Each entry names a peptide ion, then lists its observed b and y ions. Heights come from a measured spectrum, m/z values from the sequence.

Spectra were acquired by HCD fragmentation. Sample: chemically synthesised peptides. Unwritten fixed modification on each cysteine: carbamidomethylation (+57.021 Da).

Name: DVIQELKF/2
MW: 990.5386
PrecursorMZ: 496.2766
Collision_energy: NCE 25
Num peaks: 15
166.086 35 y1
215.103 67 b2
294.181 25 y2
328.187 16 b3
332.687 2 y5(2+)
389.229 56 y6(2+)
407.265 11 y3
413.737 2 b7(2+)
456.245 4 b4
536.308 21 y4
585.288 23 b5
664.366 57 y5
698.372 16 b6
777.451 100 y6
826.467 2 b7

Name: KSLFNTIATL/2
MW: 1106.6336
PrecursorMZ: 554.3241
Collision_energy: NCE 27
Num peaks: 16
132.102 30 y1
233.150 87 y2
304.187 11 y3
329.218 5 b3
346.192 6 b6(2+)
402.734 5 b7(2+)
438.253 7 b8(2+)
476.287 6 b4
488.777 14 b9(2+)
590.330 3 b5
632.361 1 y6
691.377 21 b6
779.430 4 y7
804.461 51 b7
875.499 100 b8
976.546 42 b9

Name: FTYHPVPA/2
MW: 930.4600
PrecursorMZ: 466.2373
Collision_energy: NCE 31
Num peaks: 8
187.108 100 y2
249.123 4 b2
383.229 3 y4
549.246 21 b4
646.298 11 b5
683.351 2 y6
745.367 15 b6
784.399 3 y7

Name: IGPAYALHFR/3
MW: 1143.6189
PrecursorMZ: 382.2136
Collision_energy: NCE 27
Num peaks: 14
171.113 23 b2
175.119 14 y1
230.127 14 y3(2+)
286.669 9 y4(2+)
322.187 54 y2
403.719 45 y6(2+)
439.238 44 y7(2+)
459.246 59 y3
487.764 40 y8(2+)
516.275 48 y9(2+)
572.330 59 y4
643.367 100 y5
806.431 75 y6
877.468 57 y7

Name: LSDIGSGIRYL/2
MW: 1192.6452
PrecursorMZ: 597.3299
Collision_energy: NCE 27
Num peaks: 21
132.102 1 y1
201.123 20 b2
295.165 2 y2
316.150 43 b3
429.234 5 b4
439.758 2 y8(2+)
450.251 1 b9(2+)
451.266 7 y3
486.256 2 b5
531.783 4 b10(2+)
540.788 1 y10(2+)
564.350 3 y4
573.288 1 b6
621.372 14 y5
708.404 19 y6
765.425 100 y7
878.509 18 y8
899.495 3 b9
993.536 27 y9
1062.558 3 b10
1080.568 17 y10

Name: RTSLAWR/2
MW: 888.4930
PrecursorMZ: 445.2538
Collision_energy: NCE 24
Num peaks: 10
175.119 95 y1
358.198 9 b6(2+)
361.198 6 y2
432.235 5 y3
458.272 17 b4
529.309 90 b5
545.319 6 y4
632.352 29 y5
715.389 100 b6
733.399 75 y6

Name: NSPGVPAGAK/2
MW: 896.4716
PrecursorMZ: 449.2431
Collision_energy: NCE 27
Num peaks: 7
202.082 16 b2
348.706 100 y8(2+)
392.222 6 y9(2+)
443.261 20 y5
542.330 2 y6
599.351 10 y7
696.404 48 y8

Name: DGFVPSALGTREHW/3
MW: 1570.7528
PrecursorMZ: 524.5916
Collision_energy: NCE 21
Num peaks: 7
173.056 2 b2
320.124 24 b3
419.193 8 b4
528.765 1 y9(2+)
577.291 100 y10(2+)
626.825 26 y11(2+)
700.359 4 y12(2+)

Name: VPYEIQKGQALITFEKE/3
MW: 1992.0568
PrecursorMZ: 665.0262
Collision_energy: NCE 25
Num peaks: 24
148.060 4 y1
197.128 12 b2
276.155 10 y2
360.192 4 b3
405.198 4 y3
489.234 4 b4
522.280 2 b9(2+)
552.266 4 y4
557.798 4 b10(2+)
602.318 4 b5
614.340 8 b11(2+)
632.351 100 y11(2+)
653.314 14 y5
670.882 6 b12(2+)
696.380 4 y12(2+)
721.406 2 b13(2+)
730.377 2 b6
752.922 6 y13(2+)
766.398 8 y6
817.443 8 y14(2+)
859.462 4 b15(2+)
879.482 2 y7
898.975 16 y15(2+)
947.501 8 y16(2+)